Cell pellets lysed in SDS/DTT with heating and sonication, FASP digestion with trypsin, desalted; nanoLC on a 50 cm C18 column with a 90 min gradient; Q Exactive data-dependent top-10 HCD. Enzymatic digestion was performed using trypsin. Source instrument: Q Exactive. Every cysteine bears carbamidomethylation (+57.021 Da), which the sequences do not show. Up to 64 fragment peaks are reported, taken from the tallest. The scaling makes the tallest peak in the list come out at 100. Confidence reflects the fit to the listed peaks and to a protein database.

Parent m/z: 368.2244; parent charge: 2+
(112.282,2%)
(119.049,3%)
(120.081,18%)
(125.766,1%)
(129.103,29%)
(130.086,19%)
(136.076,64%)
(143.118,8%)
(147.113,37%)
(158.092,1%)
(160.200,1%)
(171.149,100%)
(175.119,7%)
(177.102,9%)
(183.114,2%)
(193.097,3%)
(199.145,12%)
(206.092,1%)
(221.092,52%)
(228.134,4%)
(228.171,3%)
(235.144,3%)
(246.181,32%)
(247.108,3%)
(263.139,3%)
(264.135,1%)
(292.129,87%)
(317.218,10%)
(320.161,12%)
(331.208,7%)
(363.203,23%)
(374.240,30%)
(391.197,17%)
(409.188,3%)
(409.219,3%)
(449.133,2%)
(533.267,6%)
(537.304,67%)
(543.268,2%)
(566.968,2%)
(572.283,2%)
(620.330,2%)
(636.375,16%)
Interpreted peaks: 129.103 -> y1-H2O; 130.086 -> y1-NH3; 136.076 -> immonium Y; 147.113 -> y1; 171.149 -> a2; 193.097 -> YG-CO internal; 199.145 -> b2; 221.092 -> YG internal; 228.134 -> GAV internal; 228.171 -> y2-H2O; 235.144 -> VY-CO internal; 246.181 -> y2; 263.139 -> VY internal; 292.129 -> YGA internal; 317.218 -> y3; 320.161 -> VYG internal; 374.240 -> y4; 391.197 -> VYGA internal; 537.304 -> y5; 636.375 -> y6
Assignment: VVYGAVK
Probability correct: 0.99
Runners-up: none
PTMs: none | Calculated monoisotopic mass: 734.4327 Da | Protein match: NADH oxidase (TPE_0842, S5ZYX1) | Order taken from the database: none